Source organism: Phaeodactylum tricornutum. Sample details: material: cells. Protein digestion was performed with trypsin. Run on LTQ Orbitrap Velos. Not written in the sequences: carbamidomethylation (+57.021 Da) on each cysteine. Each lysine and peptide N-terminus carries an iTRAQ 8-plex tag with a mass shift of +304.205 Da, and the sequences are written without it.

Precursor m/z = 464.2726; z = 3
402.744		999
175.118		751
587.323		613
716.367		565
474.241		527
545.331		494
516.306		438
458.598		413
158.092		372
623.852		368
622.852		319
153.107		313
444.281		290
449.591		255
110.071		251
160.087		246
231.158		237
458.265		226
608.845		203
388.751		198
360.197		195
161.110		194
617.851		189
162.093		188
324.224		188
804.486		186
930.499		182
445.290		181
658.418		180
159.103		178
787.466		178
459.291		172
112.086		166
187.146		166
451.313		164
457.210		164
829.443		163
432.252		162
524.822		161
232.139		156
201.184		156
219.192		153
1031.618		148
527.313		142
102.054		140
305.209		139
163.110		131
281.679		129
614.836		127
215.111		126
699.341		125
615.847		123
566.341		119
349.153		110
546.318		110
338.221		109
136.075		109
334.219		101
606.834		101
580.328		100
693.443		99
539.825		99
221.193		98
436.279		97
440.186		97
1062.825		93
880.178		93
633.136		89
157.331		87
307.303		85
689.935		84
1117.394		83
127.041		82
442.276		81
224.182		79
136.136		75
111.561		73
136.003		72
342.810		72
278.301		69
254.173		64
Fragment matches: b4^2 (402.744); y1 (175.118); y5 (587.323); y6 (716.367); y4 (474.241); b2-17 (545.331); b6^2 (516.306); prec-17^3 (458.598); y1-17 (158.092); b1^2 (231.158); prec-18^3 (458.265); b8^2 (608.845); y3 (360.197); b4 (804.486); y8 (930.499); b3-17 (658.418); b4-17 (787.466); b5^2 (459.291); R-17 immonium (112.086); y4-17 (457.210); y7 (829.443); y2 (232.139); b6 (1031.618); E immonium (102.054); intact tag (305.209); b2^2 (281.679); y2-17 (215.111); y6-17 (699.341); b3^2 (338.221); b7^2 (580.328)
Proposed sequence: RTIELNQGR, very high, 99%
Mods: only the fixed ones
Formula: C51[13C]7H103N20[15N]O18
Calculated monoisotopic mass: 1389.7995 Da
Explained intensity: 54%
Protein's organism: Phaeodactylum tricornutum